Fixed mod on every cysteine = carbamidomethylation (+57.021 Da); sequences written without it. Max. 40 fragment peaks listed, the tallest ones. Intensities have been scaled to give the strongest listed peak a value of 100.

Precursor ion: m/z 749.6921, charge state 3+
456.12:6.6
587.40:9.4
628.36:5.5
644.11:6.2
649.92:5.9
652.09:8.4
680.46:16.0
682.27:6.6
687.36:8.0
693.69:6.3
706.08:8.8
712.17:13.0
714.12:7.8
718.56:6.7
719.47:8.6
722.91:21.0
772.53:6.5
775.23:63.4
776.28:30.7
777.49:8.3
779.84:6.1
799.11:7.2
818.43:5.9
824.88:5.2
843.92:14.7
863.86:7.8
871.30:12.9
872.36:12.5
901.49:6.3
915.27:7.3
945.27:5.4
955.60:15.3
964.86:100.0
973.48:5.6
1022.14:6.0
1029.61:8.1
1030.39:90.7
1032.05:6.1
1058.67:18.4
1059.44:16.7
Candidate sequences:
1) DKDAKVGSATAEEGIPDGWMGL: 99%
Theoretical neutral mass: 2246.0525 Da
Precursor error: +0.9 ppm
Intensity explained: 63%
Bonds covered: 10 of 21
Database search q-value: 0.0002
Protein match: Phosphoglycerate kinase (pgk1, O60101)
Location: 290-311
Observed mass: 2246.054 Da
Fragment annotation: 587.40: b12 2+ | 652.09: b13 2+ | 680.46: b14 2+ | 706.08: b21 3+ | 714.12: b7 | 775.23: y7 | 776.28: y7 isotope | 871.30: b18 2+ | 955.60: b19-H2O 2+ or b10-H2O | 964.86: b19 2+ | 973.48: b10 | 1030.39: b20 2+ | 1058.67: b21 2+

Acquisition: The biological material was derived from Schizosaccharomyces pombe OY26. Conditions of this sample: strain: oy26; material: whole cell lysate; extract: in-gel digest with AspN. Digestion protease: Asp-N. The spectra come from LTQ Orbitrap Elite, and fragmentation was by CID. Fragment tolerance: 0.5 m/z.